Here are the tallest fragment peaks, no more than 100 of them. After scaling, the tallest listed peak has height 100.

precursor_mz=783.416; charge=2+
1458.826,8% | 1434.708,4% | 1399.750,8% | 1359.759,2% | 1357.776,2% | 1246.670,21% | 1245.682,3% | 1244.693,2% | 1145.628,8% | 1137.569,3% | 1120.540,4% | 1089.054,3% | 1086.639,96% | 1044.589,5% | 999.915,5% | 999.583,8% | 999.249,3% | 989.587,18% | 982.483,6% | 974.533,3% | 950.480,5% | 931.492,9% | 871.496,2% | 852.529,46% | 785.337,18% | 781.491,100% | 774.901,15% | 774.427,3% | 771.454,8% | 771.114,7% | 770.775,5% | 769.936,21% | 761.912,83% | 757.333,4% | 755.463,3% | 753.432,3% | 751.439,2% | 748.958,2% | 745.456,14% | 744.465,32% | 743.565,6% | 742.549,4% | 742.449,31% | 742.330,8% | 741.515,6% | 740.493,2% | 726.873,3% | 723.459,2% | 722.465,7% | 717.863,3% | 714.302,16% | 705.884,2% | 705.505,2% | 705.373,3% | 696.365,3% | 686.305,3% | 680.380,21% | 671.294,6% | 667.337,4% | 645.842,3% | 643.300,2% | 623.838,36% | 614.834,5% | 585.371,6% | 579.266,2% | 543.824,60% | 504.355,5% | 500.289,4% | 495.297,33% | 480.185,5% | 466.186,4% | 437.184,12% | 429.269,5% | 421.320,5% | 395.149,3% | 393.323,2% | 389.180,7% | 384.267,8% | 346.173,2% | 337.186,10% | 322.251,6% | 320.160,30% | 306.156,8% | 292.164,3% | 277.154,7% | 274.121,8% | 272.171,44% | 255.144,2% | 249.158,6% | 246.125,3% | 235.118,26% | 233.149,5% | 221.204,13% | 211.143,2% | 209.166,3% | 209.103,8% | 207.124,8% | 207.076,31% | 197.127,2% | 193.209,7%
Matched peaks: {"233.149": "y2 +TL", "429.269": "y4 +PV", "585.371": "y5 +R", "781.491": "y7 +PV", "852.529": "y8 +A", "989.587": "y9 +H", "495.297": "y9^2", "1086.639": "y10 +P", "543.824": "y10^2", "1246.670": "y11 +C[Carbamidomethyl]", "623.838": "y11^2", "1359.759": "y12 +I", "680.380": "y12^2", "207.076": "b1 +[Carbamyl]-Y", "320.160": "b2 +I", "480.185": "b3 +C[Carbamidomethyl]", "714.302": "b5 +PH", "785.337": "b6 +A", "1137.569": "b9 +PVR", "717.863": "b12^2 +PVT", "614.834": "y11-H2O^2", "1120.540": "b9-NH3", "292.164": "a2", "686.305": "a5", "774.901": "prec-NH3^2", "197.127": "internal PV", "207.124": "internal PH-CO", "209.103": "internal HA", "235.118": "internal PH", "246.125": "internal IC[Carbamidomethyl]-CO", "274.121": "internal IC[Carbamidomethyl]", "306.156": "internal PHA", "395.149": "internal C[Carbamidomethyl]PH", "466.186": "internal C[Carbamidomethyl]PHA"}
Peptide candidates:
  [Carbamyl]-YIC[Carbamidomethyl]PHAPVRPVTL, 0.99
PTMs: carbamylation on the N-terminus and carbamidomethylation on C3
Chemical formula: C71H112N20O18S
Intensity explained: 56%
Bonds covered: 10 of 12
Protein: Acyl-protein thioesterase 1 (LYPLA1, O75608)
Protein positions: 51-63
Species: Homo sapiens
Order not fixed by the main ion series: P7-V8, P10-V11

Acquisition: The specimen is from Homo sapiens. Conditions of this sample: strain: BT-474; material: cultured breast cancer cells; extract: full proteome, hydrophilic strong anion exchange fractionation; fraction: 2. Ion dissociation was performed by HCD.